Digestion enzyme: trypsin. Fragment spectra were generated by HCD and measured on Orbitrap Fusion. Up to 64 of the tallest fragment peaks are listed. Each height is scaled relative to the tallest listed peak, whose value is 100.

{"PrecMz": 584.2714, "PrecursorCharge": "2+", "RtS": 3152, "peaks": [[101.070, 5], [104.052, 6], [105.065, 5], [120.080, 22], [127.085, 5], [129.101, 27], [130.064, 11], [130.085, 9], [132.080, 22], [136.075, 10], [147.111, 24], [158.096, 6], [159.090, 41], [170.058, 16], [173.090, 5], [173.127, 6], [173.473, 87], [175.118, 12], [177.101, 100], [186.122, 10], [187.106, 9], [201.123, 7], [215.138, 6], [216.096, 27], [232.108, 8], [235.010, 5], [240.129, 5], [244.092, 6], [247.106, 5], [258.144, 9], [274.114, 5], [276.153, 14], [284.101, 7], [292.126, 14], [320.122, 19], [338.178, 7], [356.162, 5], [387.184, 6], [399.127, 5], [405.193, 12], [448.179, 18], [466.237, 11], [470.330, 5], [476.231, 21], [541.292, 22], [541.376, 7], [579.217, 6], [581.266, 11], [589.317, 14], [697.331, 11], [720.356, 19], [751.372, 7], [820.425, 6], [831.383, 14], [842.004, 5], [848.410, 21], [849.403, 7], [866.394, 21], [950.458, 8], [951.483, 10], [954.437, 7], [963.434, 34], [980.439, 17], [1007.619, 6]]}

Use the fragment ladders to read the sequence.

Neutral mass 1166.528 Da (precursor m/z 584.2714, 2+).

y ladder from the C-terminus, baseline water + proton = 19.018:
y1 147.111: +128.093 = K
y2 276.153: +129.042 = E
y3 405.193: +129.040 = E
y4 476.231: +71.038 = A
y5 589.317: +113.086 = L/I
y6 720.356: +131.039 = M
y7 848.410: +128.054 = Q
y8 963.434: +115.024 = D
MH+ - last y ion: 204.10 = F with the terminal +57.02

b ions read from the N-terminal end; the starting point is a proton (1.007):
b 320.122: +319.115 = a gap, left open
b 448.179: +128.057 = Q
b 579.217: +131.038 = M

Answer: the peptide is (cam)-FDQMLAEEK, with calculated mass 1166.528 Da. These steps cannot tell L from I.

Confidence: highly likely
Identified fragments: 101.07 (imm(Q)) | 104.05 (imm(M)) | 120.08 (imm(F)) | 129.10 (y1-H2O+) | 130.09 (y1-NH3+) | 147.11 (y1+) | 177.10 (a1+) | 216.10 (int. DQ-CO) | 244.09 (int. DQ) | 258.14 (y2-H2O+) | 276.15 (y2+) | 292.13 (a2+) | 320.12 (b2+) | 387.18 (y3-H2O+) | 405.19 (y3+) | 448.18 (b3+) | 476.23 (y4+) | 579.22 (b4+) | 589.32 (y5+) | 720.36 (y6+) | 831.38 (y7-NH3+) | 848.41 (y7+) | 963.43 (y8+)